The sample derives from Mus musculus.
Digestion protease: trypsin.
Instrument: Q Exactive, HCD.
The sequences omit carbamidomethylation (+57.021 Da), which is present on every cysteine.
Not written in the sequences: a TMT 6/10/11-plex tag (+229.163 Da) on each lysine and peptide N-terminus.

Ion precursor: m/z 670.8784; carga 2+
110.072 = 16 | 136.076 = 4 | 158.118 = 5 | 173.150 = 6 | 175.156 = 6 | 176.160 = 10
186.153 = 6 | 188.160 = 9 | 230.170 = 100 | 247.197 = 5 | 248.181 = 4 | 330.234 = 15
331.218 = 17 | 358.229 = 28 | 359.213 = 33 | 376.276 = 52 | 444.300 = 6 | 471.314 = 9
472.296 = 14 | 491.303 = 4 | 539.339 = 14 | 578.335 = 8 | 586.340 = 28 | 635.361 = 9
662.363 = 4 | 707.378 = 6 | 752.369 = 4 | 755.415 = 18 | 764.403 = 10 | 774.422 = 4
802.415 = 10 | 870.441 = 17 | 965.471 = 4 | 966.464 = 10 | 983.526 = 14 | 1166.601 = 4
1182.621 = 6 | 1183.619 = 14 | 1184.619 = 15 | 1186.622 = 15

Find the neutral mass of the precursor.
1339.742 Da = 2 × (m/z − 1.00728).

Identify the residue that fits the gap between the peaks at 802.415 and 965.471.
Observed difference: 163.056. Matching residue: tyrosine (Y). Residue mass: 163.063.

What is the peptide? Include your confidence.
QLDSEYK
Probability correct: 98%

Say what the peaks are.
mz,ion
136.076,imm(Y)
230.170,intact tag
330.234,a1
358.229,b1
376.276,y1
471.314,b2
539.339,y2
586.340,b3
662.363,p-NH3++
755.415,y4
774.422,a5
802.415,b5
870.441,y5
965.471,b6
983.526,y6

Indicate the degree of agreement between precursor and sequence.
Theoretical m/z = 670.8767, thus error = +2.5 ppm.